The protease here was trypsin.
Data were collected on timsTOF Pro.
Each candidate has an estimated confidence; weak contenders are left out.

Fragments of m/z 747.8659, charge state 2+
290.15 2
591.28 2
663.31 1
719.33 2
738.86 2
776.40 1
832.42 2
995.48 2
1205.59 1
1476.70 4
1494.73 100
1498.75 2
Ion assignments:
  290.15 y2 +DR
  591.28 y5 +SVD
  719.33 y6 +Q
  832.42 y7 +L
  995.48 y8 +Y
  663.31 b6
  776.40 b7 +L
  1205.59 b11
  738.86 precursor-H2O++
  1494.73 precursor
Leading candidate: KGDAQYLQSVDDR - fairly high, 90%
Theoretical neutral mass: 1493.7110 Da
Precursor error: +4.2 ppm
Bond coverage: 5 of 12
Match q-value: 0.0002